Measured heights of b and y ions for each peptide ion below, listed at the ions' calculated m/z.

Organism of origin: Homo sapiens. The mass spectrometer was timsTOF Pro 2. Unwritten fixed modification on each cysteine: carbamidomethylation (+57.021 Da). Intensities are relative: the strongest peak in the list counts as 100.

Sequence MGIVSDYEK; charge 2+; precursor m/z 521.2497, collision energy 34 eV
276.1554 25% y2
302.1533 40% b3
439.2187 53% y3
488.2537 22% b5
554.2457 46% y4
641.2777 58% y5
740.3461 100% y6
853.4302 16% y7
910.4517 13% y8

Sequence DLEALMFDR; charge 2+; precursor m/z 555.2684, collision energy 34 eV
290.1459 30% y2
358.1609 53% b3
429.1980 58% b4
437.2143 25% y3
542.2820 36% b5
568.2548 28% y4
681.3389 12% y5
752.3760 100% y6
881.4186 38% y7

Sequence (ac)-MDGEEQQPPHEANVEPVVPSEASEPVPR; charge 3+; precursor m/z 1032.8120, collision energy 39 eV
346.1067 9% b3
475.1493 71% b4
534.7697 66% y10²⁺
584.3038 53% y11²⁺
604.1919 55% b5
682.3644 48% y13²⁺
684.3675 46% y6
732.2505 24% b6
746.8857 47% y14²⁺
753.3017 100% b13²⁺
755.4046 58% y7
802.8359 61% b14²⁺
860.3091 62% b7
867.3572 37% b15²⁺
915.8836 58% b16²⁺
965.4178 78% b17²⁺
971.4792 18% y9
1014.9520 56% b18²⁺
1068.5320 48% y10
1070.5371 42% y20²⁺
1119.0635 58% y21²⁺
1167.6005 23% y11
1183.0928 59% y22²⁺
1363.7216 34% y13
1391.5532 17% b12